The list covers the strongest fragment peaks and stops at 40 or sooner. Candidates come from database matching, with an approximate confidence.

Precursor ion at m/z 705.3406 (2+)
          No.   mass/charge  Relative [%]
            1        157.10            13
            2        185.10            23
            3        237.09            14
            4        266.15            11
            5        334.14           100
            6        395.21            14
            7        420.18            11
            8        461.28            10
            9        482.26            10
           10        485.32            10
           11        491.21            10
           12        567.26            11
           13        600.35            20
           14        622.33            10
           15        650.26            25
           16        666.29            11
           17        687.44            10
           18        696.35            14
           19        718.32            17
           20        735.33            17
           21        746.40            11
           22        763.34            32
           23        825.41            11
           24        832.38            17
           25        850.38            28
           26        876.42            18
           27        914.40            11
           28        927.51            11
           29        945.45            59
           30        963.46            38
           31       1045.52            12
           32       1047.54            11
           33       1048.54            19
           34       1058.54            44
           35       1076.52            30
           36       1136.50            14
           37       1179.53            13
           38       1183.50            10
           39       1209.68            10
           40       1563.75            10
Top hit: IPDENGHISIPSM [0.90]
Mods: none
Molecular formula: C60H96N16O21S
Monoisotopic mass: 1408.6657 Da
Share of listed intensity explained: 58%
Protein match: Heat shock 70 kDa protein 13 (HSPA13, P48723)
Taxon: Homo sapiens
Neutral mass: 1408.667 Da
Residues the ladder does not order: I1-H7, S12-M13
Marked peaks: {"y3": 334.14, "b9-18": 945.45, "b10-18": 1058.54, "b9": 963.46, "b7": 763.34, "b10": 1076.52, "internal-PDENGH": 650.26, "internal-PS": 185.10, "a10": 1048.54, "b8": 876.42, "prec-18^2": 696.35, "y2": 237.09, "internal-GHIS": 395.21, "internal-PS-28": 157.10}

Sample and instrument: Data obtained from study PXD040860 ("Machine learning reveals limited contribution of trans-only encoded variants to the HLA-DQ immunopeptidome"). The sample is from Homo sapiens. Sample details: run type: fraction series; strain: IHW09063; material: HLA-homozygous B lymphoblastoid cells; medium: RPMI with 15% fetal bovine serum and sodium pyruvate; extract: HLA-DQ-bound peptides (SPVL3 antibody affinity eluate); fraction: RP-HPLC fraction 21. The peptides were measured without protease digestion. Analysis was carried out on TripleTOF 5600.